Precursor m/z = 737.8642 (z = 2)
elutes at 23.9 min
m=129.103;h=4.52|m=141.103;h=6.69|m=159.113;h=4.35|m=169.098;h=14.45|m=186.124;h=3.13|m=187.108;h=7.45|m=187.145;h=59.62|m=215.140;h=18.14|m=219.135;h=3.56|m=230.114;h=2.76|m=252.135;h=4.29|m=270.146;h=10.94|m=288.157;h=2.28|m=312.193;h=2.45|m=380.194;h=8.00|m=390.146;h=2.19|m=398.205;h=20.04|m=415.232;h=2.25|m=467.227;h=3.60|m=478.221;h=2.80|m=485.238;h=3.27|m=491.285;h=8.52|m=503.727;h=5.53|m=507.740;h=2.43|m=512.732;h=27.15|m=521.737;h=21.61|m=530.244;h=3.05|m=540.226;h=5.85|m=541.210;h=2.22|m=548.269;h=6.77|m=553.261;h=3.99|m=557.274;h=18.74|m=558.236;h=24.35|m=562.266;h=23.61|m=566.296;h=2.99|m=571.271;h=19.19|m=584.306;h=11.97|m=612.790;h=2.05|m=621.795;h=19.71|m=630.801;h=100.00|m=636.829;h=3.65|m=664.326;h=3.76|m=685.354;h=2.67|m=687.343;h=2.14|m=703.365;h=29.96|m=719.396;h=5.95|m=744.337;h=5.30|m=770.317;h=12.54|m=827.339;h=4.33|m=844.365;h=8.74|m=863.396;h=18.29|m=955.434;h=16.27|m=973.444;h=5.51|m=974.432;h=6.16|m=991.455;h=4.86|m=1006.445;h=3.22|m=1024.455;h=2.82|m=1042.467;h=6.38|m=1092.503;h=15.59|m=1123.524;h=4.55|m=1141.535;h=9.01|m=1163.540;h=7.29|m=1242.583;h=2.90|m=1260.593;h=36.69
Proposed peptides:
1. TLPATQC[Carbamidomethyl]PDGKSVT (99%)
Chemical formula: C61H103N17O23S
Theoretical neutral mass: 1473.7133 Da
Precursor error: +0.3 ppm
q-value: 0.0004
Fragment assignments: 219.14 -> y2 +VT | 491.29 -> y5 +GKS | 703.37 -> y7 +PD | 863.40 -> y8 +C[Carbamidomethyl] | 991.46 -> y9 +Q | 1092.50 -> y10 +T | 1163.54 -> y11 +A | 1260.59 -> y12 +P | 630.80 -> y12++ | 687.34 -> y13++ +L | 215.14 -> b2 +TL | 312.19 -> b3 +P | 288.16 -> y3-H2O | 685.35 -> y7-H2O | 973.44 -> y9-H2O | 974.43 -> y9-NH3 | 1242.58 -> y12-H2O | 621.80 -> y12-H2O++ | 187.15 -> a2 | 141.10 -> internal PA-CO | 159.11 -> internal SV-CO | 169.10 -> internal PA | 186.12 -> internal GK | 187.11 -> internal SV | 230.11 -> internal TQ | 252.14 -> internal PAT-H2O | 270.15 -> internal PAT | 390.15 -> internal TQC[Carbamidomethyl] | 398.21 -> internal PATQ | 485.24 -> internal PDGKS | 558.24 -> internal PATQC[Carbamidomethyl] | 584.31 -> internal PDGKSV

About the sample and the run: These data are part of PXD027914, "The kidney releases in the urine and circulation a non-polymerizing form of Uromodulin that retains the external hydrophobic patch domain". Species of origin: Homo sapiens. Recorded for this sample: method: Orbitrap Fusion Lumos, chymotrypsin digest, EThcD. Proteins were proteolysed with chymotrypsin. Peptides were fragmented with HCD.